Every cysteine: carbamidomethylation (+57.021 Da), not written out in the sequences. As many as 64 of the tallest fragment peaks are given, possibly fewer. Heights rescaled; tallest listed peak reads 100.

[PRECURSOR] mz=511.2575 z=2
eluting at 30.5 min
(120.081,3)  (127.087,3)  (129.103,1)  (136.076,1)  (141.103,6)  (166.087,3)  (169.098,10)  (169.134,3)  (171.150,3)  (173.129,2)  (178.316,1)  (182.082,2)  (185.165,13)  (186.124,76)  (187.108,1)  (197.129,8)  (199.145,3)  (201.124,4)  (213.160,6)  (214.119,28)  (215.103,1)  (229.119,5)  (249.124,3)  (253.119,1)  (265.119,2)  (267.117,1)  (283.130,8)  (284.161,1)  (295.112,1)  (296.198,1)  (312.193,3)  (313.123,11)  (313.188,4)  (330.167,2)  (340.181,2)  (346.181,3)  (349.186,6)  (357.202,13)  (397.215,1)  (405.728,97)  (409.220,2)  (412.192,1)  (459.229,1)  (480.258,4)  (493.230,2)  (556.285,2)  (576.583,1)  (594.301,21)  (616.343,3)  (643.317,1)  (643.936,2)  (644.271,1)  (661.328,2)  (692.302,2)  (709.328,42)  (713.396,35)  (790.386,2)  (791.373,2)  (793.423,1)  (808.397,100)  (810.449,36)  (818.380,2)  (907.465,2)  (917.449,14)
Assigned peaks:
120.08  imm(F)
166.09  y_1
171.15  int(VV-28)
186.12  a_2
187.11  int(VD-28)
199.15  int(VV)
214.12  b_2
215.10  int(VD)
253.12  y_2
313.19  b_3
409.22  y_3
480.26  y_4
594.30  y_5
692.30  y_6-17
709.33  y_6
790.39  y_7-18
791.37  y_7-17
808.40  y_7
907.47  y_8
Suggested sequence: NVVDNARSF, high
PTMs: none; Share of listed intensity explained: 48%; Backbone bonds with an ion: 8 of 8; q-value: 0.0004; Measured neutral mass: 1020.500 Da

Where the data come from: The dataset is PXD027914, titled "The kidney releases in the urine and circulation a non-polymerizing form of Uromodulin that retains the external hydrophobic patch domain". The sample analysed here came from Homo sapiens. Conditions of this sample: method: Orbitrap Fusion Lumos, chymotrypsin digest, EThcD. The sample was digested using chymotrypsin. Fragment ions were generated by HCD.